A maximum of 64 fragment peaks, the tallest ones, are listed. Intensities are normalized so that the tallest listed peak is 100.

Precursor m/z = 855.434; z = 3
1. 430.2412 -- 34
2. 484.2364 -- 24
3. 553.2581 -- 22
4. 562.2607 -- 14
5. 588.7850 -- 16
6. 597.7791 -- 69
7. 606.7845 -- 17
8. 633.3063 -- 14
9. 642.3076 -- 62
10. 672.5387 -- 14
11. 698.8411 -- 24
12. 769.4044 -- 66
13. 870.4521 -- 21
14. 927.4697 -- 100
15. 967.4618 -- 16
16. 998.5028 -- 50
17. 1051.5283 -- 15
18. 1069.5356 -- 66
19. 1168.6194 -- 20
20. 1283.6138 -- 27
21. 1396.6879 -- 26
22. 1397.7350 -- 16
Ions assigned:
* 430.24 = y4
* 769.40 = y7
* 870.45 = y8
* 927.47 = y9
* 998.50 = y10
* 1069.54 = y11
* 1168.62 = y12
* 967.46 = b10
* 484.24 = b10++
* 606.78 = b13++
* 1283.61 = b14
* 642.31 = b14++
* 1396.69 = b15
* 698.84 = b15++
* 1051.53 = y11-H2O
* 562.26 = b12-H2O++
* 597.78 = b13-H2O++
* 633.31 = b14-H2O++
Candidate sequences:
* HNQLTSGTGASSAALVAAGTPNQPSAR | 90%
Mods: none
Monoisotopic mass: 2563.2739 Da
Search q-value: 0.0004
From protein: MD-2-related lipid-recognition domain-containing protein (BV898_03465, A0A1W0X5M0)
Position in protein: 184-210
Organism: Hypsibius exemplaris
Neutral mass: 2563.280 Da
Stretches of unproven order: H1-A10, S11-A13, P21-Q23, P24-R27

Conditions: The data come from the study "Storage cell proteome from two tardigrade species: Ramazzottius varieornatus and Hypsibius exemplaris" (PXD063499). The study covers Ramazzottius varieornatus and Hypsibius exemplaris. Sample conditions: material: storage cells; treatment: starved 48 h. Peptides were generated by digestion with trypsin. The spectra come from Orbitrap Exploris 480, and fragmentation was by HCD.